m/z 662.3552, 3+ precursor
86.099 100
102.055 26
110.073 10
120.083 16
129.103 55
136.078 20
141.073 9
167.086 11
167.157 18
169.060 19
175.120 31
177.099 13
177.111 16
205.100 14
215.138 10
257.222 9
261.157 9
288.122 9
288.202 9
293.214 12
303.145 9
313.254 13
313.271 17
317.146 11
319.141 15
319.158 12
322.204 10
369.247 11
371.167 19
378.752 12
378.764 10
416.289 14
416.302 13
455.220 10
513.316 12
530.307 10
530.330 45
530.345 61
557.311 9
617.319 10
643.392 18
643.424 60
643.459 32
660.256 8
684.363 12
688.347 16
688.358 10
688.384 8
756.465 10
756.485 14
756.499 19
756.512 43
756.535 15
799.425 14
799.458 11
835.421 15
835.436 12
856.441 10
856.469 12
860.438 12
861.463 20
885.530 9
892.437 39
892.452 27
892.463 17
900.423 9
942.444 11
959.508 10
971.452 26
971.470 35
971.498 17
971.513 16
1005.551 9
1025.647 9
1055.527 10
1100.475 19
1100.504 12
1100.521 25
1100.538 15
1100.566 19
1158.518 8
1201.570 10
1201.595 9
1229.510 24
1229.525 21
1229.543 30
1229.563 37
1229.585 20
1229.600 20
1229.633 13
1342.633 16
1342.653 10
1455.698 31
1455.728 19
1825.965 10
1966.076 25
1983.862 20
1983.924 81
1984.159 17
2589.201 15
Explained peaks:
y1 +R	175.120
y2 +L	288.202
y3 +K	416.302
y4 +N	530.345
y5 +L	643.424
y6 +L	756.512
y6^2	378.764
b3 +ASE	288.122
b5 +LR	557.311
b7 +EL	799.425
b8 +G	856.441
b9 +D	971.470
b10 +E	1100.521
b11 +E	1229.563
b12 +L	1342.653
b13 +L	1455.728
y4-NH3	513.316
a11	1201.570
imm L/I	86.099
imm E	102.055
Putative peptide: ASELRELGDEELLNKLR
Confidence: 99%
Competing matches: n/a
Mods: none
Mass error: -7.6 ppm
Cleavages seen: 12 of 16
Protein: Large ribosomal subunit protein uL29 (rpmC, A0A2U8NMW7)
Protein positions: 7-23
Neutral mass: 1984.044 Da
Residues the ladder does not order: A1-E3, L4-R5, E6-L7

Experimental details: Sample: Streptomyces globisporus. The protease used was trypsin. Spectrometer: TripleTOF 5600.